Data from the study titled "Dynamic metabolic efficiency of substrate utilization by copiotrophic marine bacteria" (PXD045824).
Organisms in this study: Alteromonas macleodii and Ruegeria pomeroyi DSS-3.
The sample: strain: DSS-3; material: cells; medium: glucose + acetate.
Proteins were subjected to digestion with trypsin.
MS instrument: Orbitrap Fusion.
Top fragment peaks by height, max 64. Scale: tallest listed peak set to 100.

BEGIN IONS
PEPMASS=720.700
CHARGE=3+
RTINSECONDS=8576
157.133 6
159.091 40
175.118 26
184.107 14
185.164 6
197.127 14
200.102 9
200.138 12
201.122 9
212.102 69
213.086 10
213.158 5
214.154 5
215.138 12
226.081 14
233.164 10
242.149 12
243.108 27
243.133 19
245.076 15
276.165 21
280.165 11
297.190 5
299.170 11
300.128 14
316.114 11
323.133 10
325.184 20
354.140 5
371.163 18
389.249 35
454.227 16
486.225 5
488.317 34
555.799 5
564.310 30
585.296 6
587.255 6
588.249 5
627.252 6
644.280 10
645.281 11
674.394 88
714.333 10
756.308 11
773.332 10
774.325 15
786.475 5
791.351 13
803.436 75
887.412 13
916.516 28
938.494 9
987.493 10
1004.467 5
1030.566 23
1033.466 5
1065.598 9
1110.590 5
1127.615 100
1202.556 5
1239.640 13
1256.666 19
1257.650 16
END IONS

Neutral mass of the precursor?
2159.078 Da, where the mass equals 3 times (m/z − 1.00728).

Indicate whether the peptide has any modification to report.
No.

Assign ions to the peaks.
175.118 y1
276.165 y2
389.249 y3
488.317 y4
674.394 y5
803.436 y6
916.516 y7
1030.566 y8
1127.615 y9
564.310 y9²⁺
1256.666 y10
243.108 b2
300.128 b3
371.163 b4
644.280 b6
791.351 b7
1033.466 b9
1110.590 y9-NH3
555.799 y9-NH3²⁺
1239.640 y10-NH3
226.081 b2-NH3
354.140 b4-NH3
627.252 b6-NH3
773.332 b7-H2O
774.325 b7-NH3
184.107 int. PN-CO
185.164 int. VL-CO
197.127 int. LT-H2O
212.102 int. PN
213.158 int. VL
215.138 int. LT
243.133 int. IE
325.184 int. PNI
454.227 int. IEPN
159.091 imm(W)

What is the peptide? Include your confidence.
* NQGAWSFIEPNIEWVLTR: 0.99

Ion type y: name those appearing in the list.
y1, y2, y3, y4, y5, y6, y7, y8, y9 and y10.

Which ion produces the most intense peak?
The peak at m/z 1127.615 is assigned to y9, which represents the last 9 residues (PNIEWVLTR), charge 1+.

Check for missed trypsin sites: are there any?
Zero missed sites.